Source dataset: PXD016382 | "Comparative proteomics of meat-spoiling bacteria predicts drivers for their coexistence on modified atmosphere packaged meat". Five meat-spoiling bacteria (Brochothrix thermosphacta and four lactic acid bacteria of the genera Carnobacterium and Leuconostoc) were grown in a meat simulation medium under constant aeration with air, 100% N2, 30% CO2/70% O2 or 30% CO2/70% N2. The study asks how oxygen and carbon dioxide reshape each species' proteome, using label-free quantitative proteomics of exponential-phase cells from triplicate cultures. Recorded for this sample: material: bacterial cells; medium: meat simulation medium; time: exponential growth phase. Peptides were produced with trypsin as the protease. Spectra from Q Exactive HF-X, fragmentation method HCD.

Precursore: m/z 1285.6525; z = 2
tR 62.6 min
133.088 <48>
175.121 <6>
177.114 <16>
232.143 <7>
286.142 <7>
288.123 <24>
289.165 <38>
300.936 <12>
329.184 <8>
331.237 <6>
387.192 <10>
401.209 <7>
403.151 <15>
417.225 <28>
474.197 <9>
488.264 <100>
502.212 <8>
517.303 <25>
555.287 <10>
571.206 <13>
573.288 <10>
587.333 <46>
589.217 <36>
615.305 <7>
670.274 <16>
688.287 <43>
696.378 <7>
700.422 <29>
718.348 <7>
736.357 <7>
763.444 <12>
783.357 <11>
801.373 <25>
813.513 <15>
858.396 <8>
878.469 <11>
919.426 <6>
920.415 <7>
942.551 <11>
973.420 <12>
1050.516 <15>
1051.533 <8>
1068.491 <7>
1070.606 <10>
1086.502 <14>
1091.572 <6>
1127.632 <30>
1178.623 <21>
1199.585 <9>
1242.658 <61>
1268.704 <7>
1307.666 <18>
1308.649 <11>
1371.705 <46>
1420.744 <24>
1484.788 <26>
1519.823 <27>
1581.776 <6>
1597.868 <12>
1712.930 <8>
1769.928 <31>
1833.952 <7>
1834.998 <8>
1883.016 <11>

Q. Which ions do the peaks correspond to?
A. 175.12 = y1 | 232.14 = y2 | 286.14 = int(GEV) | 288.12 = int(ADT) | 289.17 = y3 | 387.19 = int(TGEV) | 403.15 = b4 | 417.23 = y4 | 488.26 = y5 | 571.21 = b6-H2O | 587.33 = y6 | 589.22 = b6 | 670.27 = b7-H2O | 688.29 = b7 | 700.42 = y7 | 783.36 = b8-H2O | 801.37 = b8 | 858.40 = b9 | 942.55 = y9 | 973.42 = b10 | 1068.49 = b11-H2O | 1070.61 = y10 | 1086.50 = b11 | 1127.63 = y11 | 1199.59 = b12 | 1242.66 = y12 | 1371.71 = y13 | 1484.79 = y14 | 1597.87 = y15 | 1769.93 = y17 | 1883.02 = y18

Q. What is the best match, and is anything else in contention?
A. DADTGEVLGDLLEN(deam)GQELLVAQGGR, probability 99%

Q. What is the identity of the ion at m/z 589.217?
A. The ion at m/z 589.217 is b6, corresponding to the first 6 residues (DADTGE), charge 1+.

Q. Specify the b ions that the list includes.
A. b4, b6, b7, b8, b9, b10, b11 and b12.

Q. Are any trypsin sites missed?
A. Count: 0.

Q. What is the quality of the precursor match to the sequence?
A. +15.4 ppm, based on a calculated m/z of 1285.6327.